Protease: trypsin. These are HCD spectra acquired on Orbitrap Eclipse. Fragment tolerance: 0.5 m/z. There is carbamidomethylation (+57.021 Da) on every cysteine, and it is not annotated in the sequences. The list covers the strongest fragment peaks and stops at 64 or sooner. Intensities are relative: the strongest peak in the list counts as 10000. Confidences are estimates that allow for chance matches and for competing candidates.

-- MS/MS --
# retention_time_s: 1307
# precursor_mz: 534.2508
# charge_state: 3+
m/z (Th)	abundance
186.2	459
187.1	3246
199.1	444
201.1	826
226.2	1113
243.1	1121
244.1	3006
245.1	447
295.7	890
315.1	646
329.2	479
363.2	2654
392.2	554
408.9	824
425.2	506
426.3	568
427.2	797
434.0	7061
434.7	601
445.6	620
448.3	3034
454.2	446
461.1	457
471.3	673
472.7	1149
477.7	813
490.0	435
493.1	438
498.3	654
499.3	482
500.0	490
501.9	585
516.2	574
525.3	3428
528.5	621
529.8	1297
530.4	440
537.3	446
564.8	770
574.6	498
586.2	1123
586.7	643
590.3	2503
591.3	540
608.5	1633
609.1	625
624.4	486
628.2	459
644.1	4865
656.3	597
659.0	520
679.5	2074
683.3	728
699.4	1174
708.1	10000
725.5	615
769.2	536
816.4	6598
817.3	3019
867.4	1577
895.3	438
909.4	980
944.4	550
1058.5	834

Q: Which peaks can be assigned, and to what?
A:
| m/z | ion |
|---|---|
| 187.1 | b2 |
| 226.2 | b3-H2O |
| 244.1 | b3 |
| 295.7 | y5^2 |
| 315.1 | b4 |
| 329.2 | b7^2 |
| 392.2 | y3 |
| 408.9 | y7^2 |
| 472.7 | y8^2 |
| 525.3 | b6-H2O |
| 529.8 | y9^2 |
| 586.2 | y10^2 |
| 590.3 | y5 |
| 591.3 | y5 13C |
| 644.1 | y11^2 |
| 679.5 | y12^2 |
| 708.1 | y13^2 |
| 816.4 | y7 |
| 817.3 | y7 13C |
| 944.4 | y8 |
| 1058.5 | y9 |

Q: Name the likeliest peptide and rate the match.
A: DAGADLNKPEPTCGR
Est. probability: 99%

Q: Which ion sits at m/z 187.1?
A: The ion observed at m/z 187.1 is b2. It represents the first 2 residues (DA), charge 1+.

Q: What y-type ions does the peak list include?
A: y3, y5, y7, y8, y9, y10, y11, y12 and y13.

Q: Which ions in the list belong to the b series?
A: b2, b3, b4 and b7.